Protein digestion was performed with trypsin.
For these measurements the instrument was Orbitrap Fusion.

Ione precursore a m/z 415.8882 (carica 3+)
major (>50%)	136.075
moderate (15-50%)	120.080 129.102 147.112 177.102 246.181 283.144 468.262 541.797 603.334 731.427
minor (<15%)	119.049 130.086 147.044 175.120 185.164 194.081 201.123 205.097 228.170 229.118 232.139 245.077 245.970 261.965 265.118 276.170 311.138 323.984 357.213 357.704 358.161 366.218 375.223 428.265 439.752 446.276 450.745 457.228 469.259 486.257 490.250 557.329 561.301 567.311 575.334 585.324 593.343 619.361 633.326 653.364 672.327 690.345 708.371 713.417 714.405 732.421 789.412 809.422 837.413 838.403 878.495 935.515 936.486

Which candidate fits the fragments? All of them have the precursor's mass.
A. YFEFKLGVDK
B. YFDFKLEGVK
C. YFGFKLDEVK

C fits best.

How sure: secure, 99%
Explained peaks:
120.080  imm. F
129.102  y1-H2O
130.086  y1-NH3
136.075  imm. Y
147.112  y1
177.102  int. FG-CO
201.123  int. LD-CO
205.097  int. FG
228.170  y2-H2O
229.118  int. LD
245.077  int. DE
246.181  y2
276.170  int. FK
283.144  a2
311.138  b2
357.213  y3-H2O
357.704  y6-NH3++
358.161  int. LDE
366.218  y6++
375.223  y3
439.752  y7++
446.276  int. GFKL
457.228  int. LDEV
468.262  y8++
486.257  int. KLDE
490.250  y4
541.797  y9++
585.324  y5-H2O
603.334  y5
713.417  y6-H2O
714.405  y6-NH3
731.427  y6
878.495  y7
935.515  y8